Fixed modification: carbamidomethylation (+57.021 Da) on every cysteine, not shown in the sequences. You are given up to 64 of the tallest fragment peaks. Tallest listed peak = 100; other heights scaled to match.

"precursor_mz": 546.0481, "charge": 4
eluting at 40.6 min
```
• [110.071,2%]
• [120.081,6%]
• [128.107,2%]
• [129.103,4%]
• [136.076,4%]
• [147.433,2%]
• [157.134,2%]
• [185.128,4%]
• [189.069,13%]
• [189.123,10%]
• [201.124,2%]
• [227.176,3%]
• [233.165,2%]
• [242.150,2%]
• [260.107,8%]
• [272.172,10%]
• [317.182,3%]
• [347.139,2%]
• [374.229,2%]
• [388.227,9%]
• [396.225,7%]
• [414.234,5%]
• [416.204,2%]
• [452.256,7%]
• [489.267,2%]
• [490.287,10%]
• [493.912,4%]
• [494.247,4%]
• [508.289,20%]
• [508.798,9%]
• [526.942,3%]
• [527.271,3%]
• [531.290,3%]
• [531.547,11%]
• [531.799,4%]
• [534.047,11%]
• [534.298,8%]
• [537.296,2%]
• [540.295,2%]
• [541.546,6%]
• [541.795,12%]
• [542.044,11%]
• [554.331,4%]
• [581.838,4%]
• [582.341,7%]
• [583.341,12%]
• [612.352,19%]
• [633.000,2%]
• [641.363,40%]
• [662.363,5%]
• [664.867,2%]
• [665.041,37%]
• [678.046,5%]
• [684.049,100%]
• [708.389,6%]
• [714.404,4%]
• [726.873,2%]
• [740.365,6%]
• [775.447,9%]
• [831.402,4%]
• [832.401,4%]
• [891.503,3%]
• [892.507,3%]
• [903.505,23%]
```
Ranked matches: {"MGASSSSALARLGLPARPWPR": "90%"}
Mods: none; Theoretical neutral mass: 2180.1637 Da; Precursor error: -0.2 ppm; Explained intensity: 52%; Bonds covered: 7 of 20
Annotation:
mz,ion
684.049,y20³⁺
641.363,y18³⁺
665.041,y19³⁺
612.352,y17³⁺
189.069,b2
583.341,y16³⁺
541.795,precursor-NH3⁴⁺
542.044,precursor-NH3⁴⁺ iso1
272.172,y2
260.107,b3
541.546,precursor-H2O⁴⁺
554.331,y15³⁺
185.128,internal AL
347.139,b4
157.134,internal AL-CO
537.296,y4-H2O

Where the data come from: Sample details: run type: standard. Note that fragmentation was by HCD. Sample: chemically synthesised peptides.